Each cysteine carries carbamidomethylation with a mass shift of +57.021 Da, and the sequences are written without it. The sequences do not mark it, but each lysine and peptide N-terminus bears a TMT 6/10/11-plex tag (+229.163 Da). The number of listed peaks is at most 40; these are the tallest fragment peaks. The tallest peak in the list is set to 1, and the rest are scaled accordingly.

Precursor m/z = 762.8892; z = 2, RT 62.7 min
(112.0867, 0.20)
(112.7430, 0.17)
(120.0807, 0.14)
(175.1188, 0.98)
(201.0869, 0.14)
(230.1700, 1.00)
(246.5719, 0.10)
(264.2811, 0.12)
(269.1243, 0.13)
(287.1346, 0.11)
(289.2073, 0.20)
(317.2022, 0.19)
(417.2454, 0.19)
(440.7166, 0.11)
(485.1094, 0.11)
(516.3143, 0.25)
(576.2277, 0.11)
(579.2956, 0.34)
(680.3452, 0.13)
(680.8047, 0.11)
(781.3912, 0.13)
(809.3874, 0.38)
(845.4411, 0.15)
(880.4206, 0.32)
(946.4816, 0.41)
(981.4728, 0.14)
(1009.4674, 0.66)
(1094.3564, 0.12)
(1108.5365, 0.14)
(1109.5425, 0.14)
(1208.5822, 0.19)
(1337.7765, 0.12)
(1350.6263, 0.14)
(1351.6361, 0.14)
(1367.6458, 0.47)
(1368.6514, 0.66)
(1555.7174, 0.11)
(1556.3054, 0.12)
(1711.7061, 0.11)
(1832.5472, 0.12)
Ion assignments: {"175.12": "y1 +R", "417.25": "y3 +LE", "516.31": "y4 +V", "845.44": "y7 +EAE", "946.48": "y8 +T", "1208.58": "y10 +FD", "317.20": "b1 +S", "579.30": "b3 +FD", "680.35": "b4 +T", "809.39": "b5 +E", "880.42": "b6 +A", "1009.47": "b7 +E", "1108.54": "b8 +V", "287.13": "y2-NH3", "289.21": "a1", "781.39": "a5", "981.47": "a7", "201.09": "internal EA", "112.09": "immonium R-NH3", "120.08": "immonium F", "230.17": "whole tag", "1109.54": "b8 isotope"}
What it could be:
  SFDTEAEVLER - near certain, 99%
Molecular formula: C63[13C]4H106N15[15N]O24
Calculated mass: 1523.7670 Da
Cleavages seen: 8 of 10
Protein: 4-trimethylaminobutyraldehyde dehydrogenase (ALDH9A1, P49189)
Protein positions: 401-411
Organism: Homo sapiens
Precursor neutral mass: 1523.764 Da
Peptide ends: one end was not made by the enzyme

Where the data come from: Sample source (organism): Homo sapiens. Probe-treated SK-N-SH cells UV-irradiated, lysed, biotin-tagged, streptavidin-enriched, on-bead trypsin digestion, TMT labelling, fractionation; nanoLC C18 (PepMap, 120 min gradient), Orbitrap Fusion HCD data-dependent MS/MS. The sample: strain: SK-N-SH; material: cells; extract: streptavidin enrichment of probe-labelled proteins, tryptic peptides; fraction: fraction 1. The protease here was trypsin. The mass spectrometer used was Orbitrap Fusion, with HCD as the fragmentation method.